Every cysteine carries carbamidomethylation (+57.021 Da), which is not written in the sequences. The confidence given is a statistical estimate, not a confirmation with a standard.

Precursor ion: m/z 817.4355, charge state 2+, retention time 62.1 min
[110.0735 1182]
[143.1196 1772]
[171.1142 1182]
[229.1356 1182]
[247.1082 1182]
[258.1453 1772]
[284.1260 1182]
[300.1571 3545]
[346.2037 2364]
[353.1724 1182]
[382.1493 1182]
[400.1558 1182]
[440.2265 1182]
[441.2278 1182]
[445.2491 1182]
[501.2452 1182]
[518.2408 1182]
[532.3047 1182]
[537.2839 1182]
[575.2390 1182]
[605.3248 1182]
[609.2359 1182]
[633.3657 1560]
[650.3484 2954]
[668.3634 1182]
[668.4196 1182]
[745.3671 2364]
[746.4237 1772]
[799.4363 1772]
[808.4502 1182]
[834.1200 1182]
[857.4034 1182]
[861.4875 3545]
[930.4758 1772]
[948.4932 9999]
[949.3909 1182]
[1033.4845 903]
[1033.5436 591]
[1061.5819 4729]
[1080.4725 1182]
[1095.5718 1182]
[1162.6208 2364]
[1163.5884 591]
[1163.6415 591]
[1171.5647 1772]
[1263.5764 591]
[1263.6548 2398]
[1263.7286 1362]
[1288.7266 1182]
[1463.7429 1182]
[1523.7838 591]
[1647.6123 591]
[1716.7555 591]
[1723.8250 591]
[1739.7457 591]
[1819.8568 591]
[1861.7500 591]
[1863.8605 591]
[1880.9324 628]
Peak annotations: a2 (143.12), b2 (171.11), y2-NH3 (258.15), b3 (300.16), y3 (346.20), b4-H2O (353.17), y5 (532.30), y6 (633.37), b7-H2O (668.36), y7 (746.42), y9-H2O (930.48), y9 (948.49), y10 (1061.58), y11 (1162.62), b12-H2O (1171.56), y12 (1263.65), y14 (1463.74)
Match: AVEATTLSDITSVAQK, 0.99
Modifications: none
Formula: C69H120N18O27
Precursor error: -0.4 ppm
Share of listed intensity explained: 47%
Bonds covered: 10 of 15

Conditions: The study asks how after-ripening, which reduces grain dormancy, changes phosphosignaling in barley embryos during water imbibition. Freshly harvested and after-ripened half-grains were imbibed for 0, 1, 3 and 10 h, and the phosphoproteomes of the dissected embryos were compared. Sample details: organism: Hordeum vulgare; strain: Golden Promise; material: embryo; extract: phosphopeptide enrichment (HAMMOC, titania). enzyme=trypsin. The measurements were made on TripleTOF 5600.